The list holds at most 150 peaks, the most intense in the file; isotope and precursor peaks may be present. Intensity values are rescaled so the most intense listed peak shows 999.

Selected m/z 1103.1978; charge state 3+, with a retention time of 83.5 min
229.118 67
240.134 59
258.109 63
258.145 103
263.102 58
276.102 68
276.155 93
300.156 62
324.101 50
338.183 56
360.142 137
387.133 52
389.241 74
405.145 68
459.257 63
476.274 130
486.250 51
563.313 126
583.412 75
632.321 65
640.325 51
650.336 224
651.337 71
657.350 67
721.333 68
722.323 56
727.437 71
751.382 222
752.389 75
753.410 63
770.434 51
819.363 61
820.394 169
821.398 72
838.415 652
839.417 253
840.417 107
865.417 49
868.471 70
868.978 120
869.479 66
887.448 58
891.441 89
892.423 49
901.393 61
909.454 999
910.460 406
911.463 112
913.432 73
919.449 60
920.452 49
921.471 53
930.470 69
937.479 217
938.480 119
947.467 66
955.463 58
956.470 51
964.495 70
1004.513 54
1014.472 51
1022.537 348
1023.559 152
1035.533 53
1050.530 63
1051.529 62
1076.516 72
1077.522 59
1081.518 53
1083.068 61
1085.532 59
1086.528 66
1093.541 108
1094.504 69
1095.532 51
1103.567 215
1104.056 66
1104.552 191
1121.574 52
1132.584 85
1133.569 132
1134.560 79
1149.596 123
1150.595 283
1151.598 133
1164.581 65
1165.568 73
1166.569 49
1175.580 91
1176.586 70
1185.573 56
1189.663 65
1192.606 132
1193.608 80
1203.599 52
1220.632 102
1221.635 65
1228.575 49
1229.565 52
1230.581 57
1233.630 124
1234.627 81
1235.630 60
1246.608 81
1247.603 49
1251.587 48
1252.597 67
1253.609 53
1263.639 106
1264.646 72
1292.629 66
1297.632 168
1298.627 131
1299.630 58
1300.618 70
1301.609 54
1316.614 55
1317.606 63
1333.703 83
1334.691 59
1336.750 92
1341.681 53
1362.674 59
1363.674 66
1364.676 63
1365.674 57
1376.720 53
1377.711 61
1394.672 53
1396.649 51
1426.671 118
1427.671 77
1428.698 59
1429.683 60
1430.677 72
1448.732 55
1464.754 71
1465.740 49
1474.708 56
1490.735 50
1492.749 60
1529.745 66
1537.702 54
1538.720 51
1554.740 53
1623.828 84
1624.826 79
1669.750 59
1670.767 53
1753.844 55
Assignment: DIKEK[+43.0058]LC[+57.0215]YVALDFDQEM[+15.9949]QIASTSSSLEK (confidence 50%) / DIK[+43.0058]EKLC[+57.0215]YVALDFDQEM[+15.9949]QIASTSSSLEK (confidence 40%)
Positional isomers that this scan does not fully resolve.
Peak labels (top candidate): 909.454 y9; 838.415 y8; 910.460 y9 M+1; 1022.537 y10; 1150.595 y11; 839.417 y8 M+1; 650.336 y6; 751.382 y7; 1297.632 y12; 1151.598 y11 M+1; 1192.606 b9; 1133.569 y11-NH3; 1298.627 y12 M+1; 476.274 y4; 1233.630 y12-CH4SO; 1426.671 y13; 911.463 y9 M+2; 1093.541 b8; 840.417 y8 M+2; 1263.639 b10; 258.145 y2-H2O; 276.155 y2; 1175.580 b9-NH3; 891.441 y9-H2O; 1132.584 y11-H2O; 1246.608 b10-NH3; 1234.627 y12-CH4SO M+1; 1193.608 b9 M+1; 1427.671 y13 M+1; 752.389 y7 M+1; 389.241 y3; 1264.646 b10 M+1; 1076.516 b8-NH3; 651.337 y6 M+1; 1176.586 b9-NH3 M+1; 930.470 b7; 405.145 internal-QEM[+15.9949]; 276.102 internal-M[+15.9949]Q; 229.118 b2; 657.350 b5; 1363.674 y13-CH4SO M+1; 632.321 b10 2+; 1364.676 y13-CH4SO M+2; 1317.606 y23-NH3 2+; 258.109 internal-QE; 753.410 b6-NH3; 300.156 internal-ALD; 1235.630 y12-CH4SO M+2; 1077.522 b8-NH3 M+1; 1669.750 y15; 1362.674 y13-CH4SO; 263.102 internal-DF; 1299.630 y12 M+2; 1365.674 y13-CH4SO M+3; 1753.844 b14; 1537.702 y14-NH3; 1554.740 y14; 1670.767 y15 M+1; 1376.720 b11; 387.133 internal-QEM[+15.9949]-H2O; 770.434 b6; 486.250 b4; 640.325 b5-NH3; 324.101 internal-C[+57.0215]Y; 1490.735 y14-CH4SO; 892.423 y9-NH3; 1247.603 b10-NH3 M+1

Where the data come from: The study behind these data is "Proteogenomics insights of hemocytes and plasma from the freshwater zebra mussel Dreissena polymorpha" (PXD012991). The sample was taken from Dreissena polymorpha. Proteins run briefly into SDS-PAGE, excised as a single band, trypsin digested; peptides analysed by LC-MS/MS on a Q Exactive HF. Digested with trypsin.